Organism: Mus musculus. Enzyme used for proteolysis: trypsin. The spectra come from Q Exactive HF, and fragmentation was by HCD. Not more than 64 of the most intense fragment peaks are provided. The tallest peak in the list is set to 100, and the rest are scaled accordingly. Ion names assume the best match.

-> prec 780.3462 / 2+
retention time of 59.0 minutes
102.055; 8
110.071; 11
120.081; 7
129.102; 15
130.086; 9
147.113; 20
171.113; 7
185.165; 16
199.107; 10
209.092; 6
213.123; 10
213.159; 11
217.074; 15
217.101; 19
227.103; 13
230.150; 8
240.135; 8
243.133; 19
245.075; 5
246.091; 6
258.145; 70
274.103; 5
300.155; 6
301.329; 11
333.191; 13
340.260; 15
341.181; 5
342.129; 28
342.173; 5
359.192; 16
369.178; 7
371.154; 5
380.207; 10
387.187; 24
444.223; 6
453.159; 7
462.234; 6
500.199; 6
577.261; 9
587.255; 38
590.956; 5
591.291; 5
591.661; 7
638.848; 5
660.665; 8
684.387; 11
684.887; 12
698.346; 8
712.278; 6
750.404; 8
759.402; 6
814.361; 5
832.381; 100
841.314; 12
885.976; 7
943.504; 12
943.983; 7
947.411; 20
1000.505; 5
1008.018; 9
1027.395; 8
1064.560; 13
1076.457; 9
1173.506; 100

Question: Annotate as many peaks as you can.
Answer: imm(E) 102.055, y1-H2O 129.102, y1-NH3 130.086, y1 147.113, int. GL 171.113, int. EP-CO 199.107, int. EP-H2O 209.092, int. EP 227.103, a3 230.150, b3-H2O 240.135, int. LE 243.133, int. ED 245.075, b3 258.145, int. SAD 274.103, int. GLE 300.155, y2 333.191, int. PED 342.129, a4 359.192, b4-H2O 369.178, int. DPSA 371.154, b4 387.187, y3-H2O 444.223, y3 462.234, int. PSADE 500.199, y4 577.261, y10(2+) 587.255, y7 832.381, y8 947.411, y9 1076.457, y10 1173.506

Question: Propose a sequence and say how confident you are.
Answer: SGLEPEDPSADEWK (99%)